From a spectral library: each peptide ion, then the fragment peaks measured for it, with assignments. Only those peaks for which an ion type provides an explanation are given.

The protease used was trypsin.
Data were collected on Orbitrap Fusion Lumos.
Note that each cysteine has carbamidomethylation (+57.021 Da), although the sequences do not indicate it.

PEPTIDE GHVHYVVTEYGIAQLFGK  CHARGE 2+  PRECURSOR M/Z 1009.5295
- peak 195.0875 / 420 = b2
- peak 200.1027 / 79 = internal-AQ
- peak 204.1341 / 189 = y2
- peak 237.1343 / 93 = internal-HV
- peak 242.1491 / 52 = internal-QL
- peak 273.1344 / 77 = internal-HY-28
- peak 276.1437 / 74 = b3-18
- peak 294.1558 / 379 = b3
- peak 301.1290 / 129 = internal-HY
- peak 313.1874 / 80 = internal-IAQ
- peak 351.2026 / 295 = y3
- peak 400.1973 / 203 = internal-VHY
- peak 403.2188 / 131 = a4
- peak 431.2134 / 224 = b4
- peak 464.2859 / 151 = y4
- peak 499.2664 / 108 = internal-VHYV
- peak 566.2817 / 211 = a5
- peak 575.3179 / 74 = y5-17
- peak 592.3409 / 53 = y5
- peak 594.2777 / 379 = b5
- peak 663.3755 / 141 = y6
- peak 665.3497 / 113 = a6
- peak 693.3450 / 353 = b6
- peak 792.4135 / 265 = b7
- peak 833.4774 / 126 = y8
- peak 875.4471 / 95 = b8-18
- peak 893.4529 / 62 = b8
- peak 996.5415 / 103 = y9
- peak 1004.4918 / 66 = b9-18
- peak 1022.5023 / 288 = b9
- peak 1125.5842 / 65 = y10
- peak 1185.5630 / 195 = b10
- peak 1224.5828 / 61 = b11-18
- peak 1226.6313 / 117 = y11
- peak 1242.5867 / 999 = b11
- peak 1325.6995 / 75 = y12
- peak 1355.6694 / 196 = b12
- peak 1424.7759 / 71 = y13
- peak 1426.7192 / 141 = b13
- peak 1587.8420 / 83 = y14
- peak 1724.8949 / 87 = y15
Reliability: 0.99

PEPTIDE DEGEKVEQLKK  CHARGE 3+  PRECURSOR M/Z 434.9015
- peak 129.1017 / 999 = y1-18
- peak 130.0858 / 156 = y1-17
- peak 147.1123 / 259 = y1
- peak 159.0759 / 63 = internal-EG-28
- peak 187.0712 / 67 = internal-EG
- peak 217.0814 / 745 = a2
- peak 242.1855 / 92 = internal-LK
- peak 245.0762 / 194 = b2
- peak 250.1651 / 32 = y4-17(2+)
- peak 257.1974 / 36 = y2-18
- peak 275.2073 / 180 = y2
- peak 297.1548 / 38 = internal-GEK-18
- peak 315.1663 / 71 = internal-GEK
- peak 357.1758 / 117 = internal-VEQ
- peak 388.2914 / 99 = y3
- peak 414.2335 / 120 = internal-GEKV
- peak 470.2610 / 49 = internal-VEQL
- peak 498.3377 / 38 = y4-18
- peak 499.3223 / 93 = y4-17
- peak 516.3491 / 101 = y4
- peak 627.3800 / 150 = y5-18
- peak 645.3899 / 339 = y5
- peak 726.4492 / 82 = y6-18
- peak 744.4579 / 549 = y6
- peak 855.5289 / 143 = y7-17
- peak 872.5554 / 399 = y7
- peak 983.5851 / 83 = y8-18
- peak 1040.6023 / 89 = y9-18
- peak 1058.6174 / 547 = y9
- peak 1169.6520 / 154 = y10-18
Reliability: 0.99